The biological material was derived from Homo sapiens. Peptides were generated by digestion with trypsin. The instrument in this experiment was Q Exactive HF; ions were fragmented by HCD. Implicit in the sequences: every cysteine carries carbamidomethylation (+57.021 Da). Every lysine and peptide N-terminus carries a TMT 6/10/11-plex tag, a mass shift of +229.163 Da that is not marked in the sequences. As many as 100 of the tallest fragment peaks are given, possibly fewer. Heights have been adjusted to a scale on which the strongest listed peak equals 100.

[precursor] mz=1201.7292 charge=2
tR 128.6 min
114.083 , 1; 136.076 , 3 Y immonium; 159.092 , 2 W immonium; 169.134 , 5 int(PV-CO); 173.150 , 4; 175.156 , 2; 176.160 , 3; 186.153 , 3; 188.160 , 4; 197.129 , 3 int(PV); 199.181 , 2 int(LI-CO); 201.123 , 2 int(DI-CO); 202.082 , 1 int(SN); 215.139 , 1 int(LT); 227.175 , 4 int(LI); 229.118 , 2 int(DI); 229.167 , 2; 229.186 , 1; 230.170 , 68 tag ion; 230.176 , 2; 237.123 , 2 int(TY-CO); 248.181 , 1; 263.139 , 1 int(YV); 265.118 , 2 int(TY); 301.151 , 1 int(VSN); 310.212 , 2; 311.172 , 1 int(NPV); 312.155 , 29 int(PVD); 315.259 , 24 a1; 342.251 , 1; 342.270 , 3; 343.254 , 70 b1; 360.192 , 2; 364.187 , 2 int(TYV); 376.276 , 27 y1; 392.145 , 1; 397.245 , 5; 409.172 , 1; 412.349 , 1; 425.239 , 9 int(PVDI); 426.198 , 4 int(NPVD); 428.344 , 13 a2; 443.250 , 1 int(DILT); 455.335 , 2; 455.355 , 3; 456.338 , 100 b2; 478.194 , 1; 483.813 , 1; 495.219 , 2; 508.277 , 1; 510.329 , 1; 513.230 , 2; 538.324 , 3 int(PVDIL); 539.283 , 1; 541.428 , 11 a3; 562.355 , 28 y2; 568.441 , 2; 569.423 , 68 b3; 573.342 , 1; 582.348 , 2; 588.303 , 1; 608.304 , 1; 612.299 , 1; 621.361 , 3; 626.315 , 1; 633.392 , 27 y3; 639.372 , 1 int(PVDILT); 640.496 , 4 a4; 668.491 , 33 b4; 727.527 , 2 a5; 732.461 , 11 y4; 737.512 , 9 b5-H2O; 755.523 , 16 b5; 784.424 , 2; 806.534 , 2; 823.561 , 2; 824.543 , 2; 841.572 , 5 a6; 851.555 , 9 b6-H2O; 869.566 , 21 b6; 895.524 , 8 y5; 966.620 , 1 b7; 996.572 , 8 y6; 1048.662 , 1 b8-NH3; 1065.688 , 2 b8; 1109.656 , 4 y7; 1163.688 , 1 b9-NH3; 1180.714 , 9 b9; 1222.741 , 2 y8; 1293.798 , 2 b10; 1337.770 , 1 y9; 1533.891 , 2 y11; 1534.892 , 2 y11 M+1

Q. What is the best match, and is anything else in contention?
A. LLIVSNPVDILTYVAWK [probable, 85%]; or LIIVSNPVDILTYVAWK [unlikely, 10%]
Leucine and isoleucine cannot be told apart here.

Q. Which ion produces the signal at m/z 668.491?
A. The m/z 668.491 peak is b4, meaning the first 4 residues (LLIV), charge 1+.